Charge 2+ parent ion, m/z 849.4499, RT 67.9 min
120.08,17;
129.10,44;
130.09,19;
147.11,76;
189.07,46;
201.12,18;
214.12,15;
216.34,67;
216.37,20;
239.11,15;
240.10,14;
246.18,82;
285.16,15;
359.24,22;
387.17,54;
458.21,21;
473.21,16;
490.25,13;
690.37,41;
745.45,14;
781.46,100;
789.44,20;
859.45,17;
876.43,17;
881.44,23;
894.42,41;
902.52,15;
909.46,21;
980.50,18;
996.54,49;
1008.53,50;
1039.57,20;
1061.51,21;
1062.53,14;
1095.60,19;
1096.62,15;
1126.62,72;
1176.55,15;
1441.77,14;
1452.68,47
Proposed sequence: GMVNAVSHLVTVEDVK
Confidence in the match: 99%
Chemical formula: C73H124N20O24S
Precursor mass error: +2.0 ppm
Cleavages seen: 10 of 15
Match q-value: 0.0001
Protein match: Large ribosomal subunit protein uL30 (rpmD, Q8DS30)
Protein positions: 45-60
Organism: Streptococcus mutans
Neutral mass: 1696.885 Da
Residues the ladder does not order: G1-M2, V3-A5, T11-V12, E13-D14
Peak labels: y1 147.11, y2 246.18, y4 490.25, y6 690.37, y7 789.44, y8 902.52, y9 1039.57, y10 1126.62, b2 189.07, b5 473.21, b9 909.46, b10 1008.53, y1-H2O 129.10, y1-NH3 130.09, internal VNA 285.16

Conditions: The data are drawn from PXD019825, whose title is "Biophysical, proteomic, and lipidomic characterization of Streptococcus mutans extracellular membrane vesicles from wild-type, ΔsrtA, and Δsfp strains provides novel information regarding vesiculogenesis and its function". The sample derives from Streptococcus mutans serotype C. Experimental condition: material: cytoplasmic membrane; medium: Terleckyj defined medium; genotype: sfp deletion. Protein digestion was performed with trypsin. Measured on Q Exactive HF.